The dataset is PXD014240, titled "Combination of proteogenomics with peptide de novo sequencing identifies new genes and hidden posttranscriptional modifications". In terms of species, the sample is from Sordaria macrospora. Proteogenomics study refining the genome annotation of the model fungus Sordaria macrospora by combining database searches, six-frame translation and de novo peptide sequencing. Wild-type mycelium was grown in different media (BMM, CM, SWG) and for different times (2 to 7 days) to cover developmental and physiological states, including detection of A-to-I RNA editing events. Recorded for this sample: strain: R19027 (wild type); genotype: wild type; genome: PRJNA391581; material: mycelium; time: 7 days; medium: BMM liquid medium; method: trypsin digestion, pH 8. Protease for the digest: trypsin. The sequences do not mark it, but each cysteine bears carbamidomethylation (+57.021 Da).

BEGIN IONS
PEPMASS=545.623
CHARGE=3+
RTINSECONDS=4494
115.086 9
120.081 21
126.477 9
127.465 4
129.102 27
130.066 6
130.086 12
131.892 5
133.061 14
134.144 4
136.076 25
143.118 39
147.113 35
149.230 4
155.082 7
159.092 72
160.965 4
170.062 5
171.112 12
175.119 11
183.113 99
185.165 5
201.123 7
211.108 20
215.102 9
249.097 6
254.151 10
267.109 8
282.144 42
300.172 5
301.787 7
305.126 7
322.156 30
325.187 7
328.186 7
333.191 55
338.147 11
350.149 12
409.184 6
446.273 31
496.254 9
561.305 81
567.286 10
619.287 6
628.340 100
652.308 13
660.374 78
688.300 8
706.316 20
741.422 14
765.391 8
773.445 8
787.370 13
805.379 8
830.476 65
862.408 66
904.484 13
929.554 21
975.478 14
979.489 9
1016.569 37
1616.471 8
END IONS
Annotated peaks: 147.11 is y1 +K, 333.19 is y2 +W, 446.27 is y3 +L, 561.31 is y4 +D, 660.37 is y5 +V, 773.45 is y6 +L, 830.48 is y7 +G, 929.55 is y8 +V, 1016.57 is y9 +S, 211.11 is b2 +[Gln->pyro-Glu]-QV, 282.14 is b3 +A, 619.29 is b6 +AEH, 706.32 is b7 +S, 805.38 is b8 +V, 862.41 is b9 +G, 975.48 is b10 +L, 129.10 is y1-H2O, 130.09 is y1-NH3, 688.30 is b7-H2O, 787.37 is b8-H2O, 183.11 is a2, 254.15 is a3, 143.12 is int(VA-CO), 171.11 is int(VA), 215.10 is int(VD), 249.10 is int(EH-H2O), 267.11 is int(EH), 300.17 is int(LW), 328.19 is int(LVD), 338.15 is int(AEH), 409.18 is int(AAEH), 159.09 is immonium W
Candidate: [Gln->pyro-Glu]-QVAAEHSVGLVDLWK, probability 0.99
Modifications: cyclisation to pyroglutamate on the N-terminus | Formula: C75H115N19O22 | Calculated monoisotopic mass: 1633.8464 Da | Matched intensity: 71% | Taxon: Sordaria macrospora | Neutral mass: 1633.847 Da | Order taken from the database: Q1-V2, A4-H6